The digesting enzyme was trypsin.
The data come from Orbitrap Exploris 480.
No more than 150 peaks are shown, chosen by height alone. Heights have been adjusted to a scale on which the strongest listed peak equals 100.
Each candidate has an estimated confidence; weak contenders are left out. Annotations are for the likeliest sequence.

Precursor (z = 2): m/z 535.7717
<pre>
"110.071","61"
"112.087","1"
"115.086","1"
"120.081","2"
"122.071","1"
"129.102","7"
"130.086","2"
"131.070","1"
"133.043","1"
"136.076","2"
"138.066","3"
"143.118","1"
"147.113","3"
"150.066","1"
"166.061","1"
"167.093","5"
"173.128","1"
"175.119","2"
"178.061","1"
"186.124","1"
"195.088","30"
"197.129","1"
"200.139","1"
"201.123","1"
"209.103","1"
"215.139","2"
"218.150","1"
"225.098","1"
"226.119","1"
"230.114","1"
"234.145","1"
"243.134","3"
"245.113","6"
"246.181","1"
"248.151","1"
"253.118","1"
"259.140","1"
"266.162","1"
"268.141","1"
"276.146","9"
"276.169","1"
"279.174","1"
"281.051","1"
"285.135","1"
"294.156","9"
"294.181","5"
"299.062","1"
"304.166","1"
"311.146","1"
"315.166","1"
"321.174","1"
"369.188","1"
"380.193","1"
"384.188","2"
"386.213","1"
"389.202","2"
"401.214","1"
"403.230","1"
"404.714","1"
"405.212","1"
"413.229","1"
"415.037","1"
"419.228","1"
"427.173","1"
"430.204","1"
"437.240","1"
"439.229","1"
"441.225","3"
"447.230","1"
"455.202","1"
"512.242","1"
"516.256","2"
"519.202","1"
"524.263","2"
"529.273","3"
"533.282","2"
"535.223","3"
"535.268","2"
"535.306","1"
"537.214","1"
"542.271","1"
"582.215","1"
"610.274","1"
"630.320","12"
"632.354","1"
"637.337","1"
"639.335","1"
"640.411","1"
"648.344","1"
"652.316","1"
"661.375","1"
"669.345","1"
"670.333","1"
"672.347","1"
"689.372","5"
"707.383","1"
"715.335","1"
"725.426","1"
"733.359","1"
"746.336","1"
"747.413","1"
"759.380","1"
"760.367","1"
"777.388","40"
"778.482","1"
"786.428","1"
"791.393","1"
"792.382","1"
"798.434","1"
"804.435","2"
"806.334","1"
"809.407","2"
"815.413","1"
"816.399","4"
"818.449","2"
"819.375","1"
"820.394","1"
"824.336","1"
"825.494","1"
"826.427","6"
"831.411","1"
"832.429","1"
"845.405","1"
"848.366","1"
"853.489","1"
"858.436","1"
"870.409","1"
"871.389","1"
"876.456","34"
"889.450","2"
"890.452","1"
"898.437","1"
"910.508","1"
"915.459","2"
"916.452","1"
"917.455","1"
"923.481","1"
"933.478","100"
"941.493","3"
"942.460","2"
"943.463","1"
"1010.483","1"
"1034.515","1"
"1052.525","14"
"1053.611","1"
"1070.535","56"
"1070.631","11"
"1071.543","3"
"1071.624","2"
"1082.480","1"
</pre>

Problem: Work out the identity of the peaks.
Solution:
245.113 → y2 +PE
401.214 → y3 +R
529.273 → y4 +Q
630.320 → y5 +T
777.388 → y6 +F
389.202 → y6 2+
876.456 → y7 +V
933.478 → y8 +G
195.088 → b2 +HG
294.156 → b3 +V
441.225 → b4 +F
542.271 → b5 +T
670.333 → b6 +Q
826.427 → b7 +R
923.481 → b8 +P
384.188 → y3-NH3
512.242 → y4-NH3
759.380 → y6-H2O
760.367 → y6-NH3
380.193 → y6-H2O 2+
276.146 → b3-H2O
524.263 → b5-H2O
652.316 → b6-H2O
809.407 → b7-NH3
404.714 → b7-H2O 2+
167.093 → a2
266.162 → a3
413.229 → a4
798.434 → a7
1070.535 → precursor
230.114 → internal TQ
304.166 → internal GVF
386.213 → internal TQR
405.212 → internal GVFT
533.282 → internal FTQR
110.071 → imm. H
112.087 → imm. R-NH3
120.081 → imm. F
1071.543 → precursor isotope

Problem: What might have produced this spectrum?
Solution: HGVFTQRPE, 0.99

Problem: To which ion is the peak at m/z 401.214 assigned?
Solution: m/z 401.214 corresponds to y3, i.e. the last 3 residues (RPE), charge 1+.